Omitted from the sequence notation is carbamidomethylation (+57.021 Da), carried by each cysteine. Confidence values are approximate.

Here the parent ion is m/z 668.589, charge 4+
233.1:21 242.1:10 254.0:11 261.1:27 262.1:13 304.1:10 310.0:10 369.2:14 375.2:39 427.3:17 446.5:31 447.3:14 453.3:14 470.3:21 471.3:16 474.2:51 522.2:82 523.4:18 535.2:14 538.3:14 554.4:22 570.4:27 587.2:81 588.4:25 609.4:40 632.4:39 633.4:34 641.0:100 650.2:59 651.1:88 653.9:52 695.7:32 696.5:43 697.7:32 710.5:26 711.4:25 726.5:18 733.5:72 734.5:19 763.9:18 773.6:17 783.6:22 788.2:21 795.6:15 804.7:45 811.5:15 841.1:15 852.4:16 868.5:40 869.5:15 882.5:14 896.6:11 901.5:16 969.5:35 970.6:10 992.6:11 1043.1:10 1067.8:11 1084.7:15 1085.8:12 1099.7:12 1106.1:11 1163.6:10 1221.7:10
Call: IFNVLGEPVDDLGPVDTGTTSPIHR + a sodium ion in place of a proton (+21.982 Da) (site open)
Confidence in the match: strong, 90%
Measured neutral mass: 2670.327 Da
Fragment assignments: 522.2 is y4 | 609.4 is y5 | 710.5 is y6 | 811.5 is y7 | 868.5 is y8 | 1084.7 is y10 | 641.0 is y12++ | 783.6 is y15++ | 901.5 is y17++ | 1043.1 is y20++ | 1099.7 is y21++ | 733.5 is y21+++ | 804.7 is y23+++ | 261.1 is b2 | 375.2 is b3 | 474.2 is b4 | 587.2 is b5 | 1221.7 is b11 | 696.5 is b13++ | 570.4 is b5-NH3 | 233.1 is a2 | 969.5 is y9 or b9 | 523.4 is y4 M+1 | 869.5 is y8 M+1 | 1085.8 is y10 M+1

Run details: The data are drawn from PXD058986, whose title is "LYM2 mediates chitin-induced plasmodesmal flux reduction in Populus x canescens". The sample material stems from Populus tremula x Populus alba. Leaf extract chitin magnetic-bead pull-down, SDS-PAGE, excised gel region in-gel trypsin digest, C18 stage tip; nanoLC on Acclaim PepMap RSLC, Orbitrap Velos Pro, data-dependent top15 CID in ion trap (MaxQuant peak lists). The sample: strain: INRA 717-1B4; material: leaf; extract: chitin bead affinity pull-down, SDS-PAGE gel slice in-gel tryptic digest. Cleaved with trypsin. The peptides were measured on LTQ Orbitrap Velos. Expect fragment mass errors of up to 0.5 m/z.